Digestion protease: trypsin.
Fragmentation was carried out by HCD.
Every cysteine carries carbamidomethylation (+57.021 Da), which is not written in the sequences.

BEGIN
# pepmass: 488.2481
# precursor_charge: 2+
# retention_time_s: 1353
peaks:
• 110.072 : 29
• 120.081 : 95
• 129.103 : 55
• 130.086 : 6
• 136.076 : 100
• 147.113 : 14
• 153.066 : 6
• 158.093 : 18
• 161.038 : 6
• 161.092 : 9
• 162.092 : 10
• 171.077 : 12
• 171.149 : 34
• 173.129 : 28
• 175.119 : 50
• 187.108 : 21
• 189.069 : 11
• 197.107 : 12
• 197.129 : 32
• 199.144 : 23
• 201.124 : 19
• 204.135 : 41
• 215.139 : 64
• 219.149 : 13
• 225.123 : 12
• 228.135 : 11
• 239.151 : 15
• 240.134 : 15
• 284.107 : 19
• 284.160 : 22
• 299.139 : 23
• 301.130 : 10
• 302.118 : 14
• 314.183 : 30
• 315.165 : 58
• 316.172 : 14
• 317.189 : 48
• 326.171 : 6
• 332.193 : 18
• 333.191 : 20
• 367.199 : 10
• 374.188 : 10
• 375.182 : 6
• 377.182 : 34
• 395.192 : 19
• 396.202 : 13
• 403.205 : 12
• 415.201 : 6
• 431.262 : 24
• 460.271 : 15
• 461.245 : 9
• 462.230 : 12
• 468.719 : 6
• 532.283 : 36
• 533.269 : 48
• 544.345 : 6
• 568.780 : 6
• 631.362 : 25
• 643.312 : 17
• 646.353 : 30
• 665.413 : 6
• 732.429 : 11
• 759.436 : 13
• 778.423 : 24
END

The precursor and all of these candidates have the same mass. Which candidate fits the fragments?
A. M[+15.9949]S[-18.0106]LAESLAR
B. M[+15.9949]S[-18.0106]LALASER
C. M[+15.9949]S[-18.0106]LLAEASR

Answer C: M[+15.9949]S[-18.0106]LLAEASR. Tally of matched b and y ions: 3 for A, 4 for B and 7 for C.

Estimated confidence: fairly confident, 90%
Matched peaks: 153.066 = b_2-CH4SO | 158.093 = y_1-NH3 | 175.119 = y_1 | 189.069 = a_2 | 315.165 = y_6-NH3^2 | 333.191 = y_3 | 462.230 = y_4 | 533.269 = y_5 | 643.312 = b_6 | 646.353 = y_6 | 759.436 = y_7